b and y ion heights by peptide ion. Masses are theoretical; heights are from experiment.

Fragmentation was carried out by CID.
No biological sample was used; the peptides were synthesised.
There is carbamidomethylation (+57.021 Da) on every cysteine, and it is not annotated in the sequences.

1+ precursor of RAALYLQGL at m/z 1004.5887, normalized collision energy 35
299.183 ... 4% (b3+) | 317.182 ... 5% (y3+) | 412.267 ... 6% (b4+) | 430.266 ... 5% (y4+) | 575.330 ... 19% (b5+) | 593.329 ... 4% (y5+) | 688.414 ... 38% (b6+) | 706.413 ... 4% (y6+) | 816.473 ... 37% (b7+) | 848.488 ... 2% (y8+) |
873.494 ... 100% (b8+)

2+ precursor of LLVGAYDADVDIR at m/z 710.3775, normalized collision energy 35
227.175 ... 10% (b2+) | 288.203 ... 25% (y2+) | 326.244 ... 6% (b3+) | 344.685 ... 1% (y6++) | 383.265 ... 3% (b4+) | 402.198 ... 1% (y7++) | 403.230 ... 10% (y3+) | 454.302 ... 12% (b5+) | 483.730 ... 1% (y8++) | 502.298 ... 8% (y4+) |
519.249 ... 3% (y9++) | 547.759 ... 2% (y10++) | 597.293 ... 100% (y11++) | 617.325 ... 32% (y5+) | 617.366 ... 32% (b6+) | 653.836 ... 7% (y12++) | 688.362 ... 22% (y6+) | 732.393 ... 7% (b7+) | 803.389 ... 53% (y7+) | 803.430 ... 53% (b8+) |
918.457 ... 6% (b9+) | 966.453 ... 70% (y8+) | 1017.525 ... 6% (b10+) | 1037.490 ... 15% (y9+) | 1094.511 ... 62% (y10+) | 1132.552 ... 16% (b11+) | 1193.580 ... 23% (y11+) | 1245.636 ... 3% (b12+) | 1306.664 ... 1% (y12+)

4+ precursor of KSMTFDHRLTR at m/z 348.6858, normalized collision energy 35
174.091 ... 1% (b3++) | 175.119 ... 4% (y1+) | 195.129 ... 1% (y3++) | 216.134 ... 1% (b2+) | 224.615 ... 1% (b4++) | 228.142 ... 100% (y5+++) | 266.484 ... 10% (y6+++) | 273.180 ... 8% (y4++) | 276.167 ... 3% (y2+) | 298.149 ... 1% (b5++) |
315.507 ... 15% (y7+++) | 341.709 ... 60% (y5++) | 347.175 ... 1% (b3+) | 349.189 ... 1% (y8+++) | 389.251 ... 4% (y3+) | 392.870 ... 10% (y9+++) | 399.222 ... 63% (y6++) | 406.541 ... 1% (b10+++) | 421.880 ... 78% (y10+++) | 424.192 ... 1% (b7++) |
448.222 ... 7% (b4+) | 472.757 ... 28% (y7++) | 502.243 ... 1% (b8++) | 523.281 ... 36% (y8++) | 545.352 ... 1% (y4+) | 588.801 ... 2% (y9++) | 595.291 ... 1% (b5+) | 609.308 ... 1% (b10++) | 632.317 ... 1% (y10++) | 682.411 ... 1% (y5+) |
710.318 ... 4% (b6+) | 797.438 ... 1% (y6+)

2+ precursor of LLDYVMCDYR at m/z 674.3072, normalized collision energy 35
227.175 ... 10% (b2+) | 338.182 ... 20% (y2+) | 342.202 ... 18% (b3+) | 372.644 ... 1% (y5++) | 422.178 ... 2% (y6++) | 453.209 ... 10% (y3+) | 503.710 ... 3% (y7++) | 505.266 ... 10% (b4+) | 561.223 ... 44% (y8++) | 604.334 ... 35% (b5+) |
613.240 ... 35% (y4+) | 617.765 ... 8% (y9++) | 735.375 ... 13% (b6+) | 744.280 ... 100% (y5+) | 843.349 ... 48% (y6+) | 895.405 ... 5% (b7+) | 1006.412 ... 24% (y7+) | 1010.432 ... 17% (b8+) | 1121.439 ... 57% (y8+) | 1173.495 ... 6% (b9+) |
1234.523 ... 2% (y9+)

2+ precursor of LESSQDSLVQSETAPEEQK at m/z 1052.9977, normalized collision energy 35
330.166 ... 1% (b3+) | 404.214 ... 3% (y3+) | 417.198 ... 1% (b4+) | 509.738 ... 1% (y9++) | 533.257 ... 1% (y4+) | 545.257 ... 1% (b5+) | 623.302 ... 1% (y11++) | 630.309 ... 100% (y5+) | 660.284 ... 5% (b6+) | 701.346 ... 20% (y6+) |
723.360 ... 1% (y13++) | 747.316 ... 2% (b7+) | 780.873 ... 1% (y14++) | 802.394 ... 17% (y7+) | 844.902 ... 2% (y15++) | 860.400 ... 7% (b8+) | 931.437 ... 14% (y8+) | 931.934 ... 14% (y17++) | 959.468 ... 17% (b9+) | 996.456 ... 1% (y18++) |
1018.469 ... 33% (y9+) | 1087.527 ... 10% (b10+) | 1146.527 ... 35% (y10+) | 1174.559 ... 3% (b11+) | 1245.596 ... 26% (y11+) | 1303.601 ... 6% (b12+) | 1358.680 ... 7% (y12+) | 1404.649 ... 9% (b13+) | 1445.712 ... 10% (y13+) | 1475.686 ... 42% (b14+) |
1560.739 ... 6% (y14+) | 1572.739 ... 1% (b15+) | 1688.797 ... 1% (y15+) | 1701.781 ... 3% (b16+) | 1775.829 ... 1% (y16+) | 1830.824 ... 6% (b17+) | 1862.861 ... 1% (y17+) | 1958.883 ... 2% (b18+)

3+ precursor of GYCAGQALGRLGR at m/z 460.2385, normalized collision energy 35
173.116 ... 1% (y3++) | 175.119 ... 1% (y1+) | 221.092 ... 7% (b2+) | 232.140 ... 1% (y2+) | 251.166 ... 1% (y4++) | 279.677 ... 5% (y5++) | 336.219 ... 2% (y6++) | 345.224 ... 1% (y3+) | 371.738 ... 2% (y7++) | 381.123 ... 15% (b3+) |
435.767 ... 3% (y8++) | 452.160 ... 7% (b4+) | 464.278 ... 1% (y9++) | 499.796 ... 65% (y10++) | 509.181 ... 1% (b5+) | 517.745 ... 1% (b10++) | 558.347 ... 1% (y5+) | 574.287 ... 1% (b11++) | 579.812 ... 100% (y11++) | 602.798 ... 1% (b12++) |
637.240 ... 1% (b6+) | 661.343 ... 1% (y12++) | 671.431 ... 1% (y6+) | 708.277 ... 1% (b7+) | 742.468 ... 1% (y7+) | 821.361 ... 1% (b8+) | 878.383 ... 1% (b9+)

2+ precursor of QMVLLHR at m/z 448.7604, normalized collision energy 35
175.119 ... 26% (y1+) | 260.106 ... 40% (b2+) | 269.677 ... 5% (y4++) | 312.178 ... 66% (y2+) | 319.211 ... 11% (y5++) | 359.175 ... 33% (b3+) | 361.705 ... 1% (b6++) | 384.731 ... 8% (y6++) | 425.262 ... 63% (y3+) | 472.259 ... 9% (b4+) |
538.346 ... 64% (y4+) | 585.343 ... 12% (b5+) | 637.414 ... 100% (y5+) | 722.402 ... 16% (b6+) | 768.455 ... 4% (y6+)

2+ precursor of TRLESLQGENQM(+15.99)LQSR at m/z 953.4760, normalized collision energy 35
371.240 ... 7% (b3+) | 390.210 ... 5% (y3+) | 443.243 ... 1% (b8++) | 500.283 ... 50% (b4+) | 503.294 ... 15% (y4+) | 507.764 ... 2% (b9++) | 511.240 ... 2% (y8++) | 564.786 ... 1% (b10++) | 587.315 ... 9% (b5+) | 628.815 ... 6% (b11++) |
650.329 ... 4% (y5+) | 700.399 ... 26% (b6+) | 702.333 ... 6% (b12++) | 703.838 ... 5% (y12++) | 768.360 ... 4% (y13++) | 778.388 ... 7% (y6+) | 824.902 ... 5% (y14++) | 828.457 ... 71% (b7+) | 866.420 ... 3% (b15++) | 885.479 ... 12% (b8+) |
892.431 ... 60% (y7+) | 1014.521 ... 100% (b9+) | 1021.473 ... 3% (y8+) | 1078.495 ... 22% (y9+) | 1128.564 ... 15% (b10+) | 1206.553 ... 15% (y10+) | 1256.623 ... 18% (b11+) | 1319.637 ... 8% (y11+) | 1403.658 ... 12% (b12+) | 1406.669 ... 41% (y12+) |
1516.742 ... 7% (b13+) | 1535.712 ... 4% (y13+) | 1644.801 ... 4% (b14+) | 1648.796 ... 8% (y14+) | 1731.833 ... 10% (b15+)

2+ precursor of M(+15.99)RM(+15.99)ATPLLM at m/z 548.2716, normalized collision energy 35
263.142 ... 5% (y2+) | 304.144 ... 1% (b2+) | 312.136 ... 1% (b5++) | 360.662 ... 1% (b6++) | 376.226 ... 1% (y3+) | 417.204 ... 7% (b7++) | 451.179 ... 4% (b3+) | 473.746 ... 100% (b8++) | 522.216 ... 1% (b4+) | 574.327 ... 1% (y5+) |
623.264 ... 18% (b5+) | 645.364 ... 1% (y6+) | 720.317 ... 1% (b6+) | 792.399 ... 1% (y7+) | 833.401 ... 10% (b7+) | 946.485 ... 4% (b8+) | 948.501 ... 1% (y8+)

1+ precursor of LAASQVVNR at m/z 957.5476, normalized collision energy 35
289.162 ... 7% (y2+) | 343.198 ... 7% (b4+) | 388.230 ... 16% (y3+) | 471.256 ... 44% (b5+) | 487.299 ... 40% (y4+) | 570.325 ... 100% (b6+) | 615.357 ... 39% (y5+) | 669.393 ... 58% (b7+) | 702.389 ... 41% (y6+) | 773.426 ... 47% (y7+) |
783.436 ... 30% (b8+) | 844.464 ... 17% (y8+)

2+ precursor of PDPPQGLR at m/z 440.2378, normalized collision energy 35
175.119 ... 1% (y1+) | 213.087 ... 10% (b2+) | 237.145 ... 1% (y4++) | 285.672 ... 1% (y5++) | 288.203 ... 1% (y2+) | 310.140 ... 1% (b3+) | 334.198 ... 100% (y6++) | 345.224 ... 1% (y3+) | 391.711 ... 1% (y7++) | 407.193 ... 1% (b4+) |
473.283 ... 1% (y4+) | 535.251 ... 1% (b5+) | 570.336 ... 4% (y5+) | 592.273 ... 1% (b6+) | 667.389 ... 30% (y6+) | 705.357 ... 1% (b7+) | 782.416 ... 2% (y7+)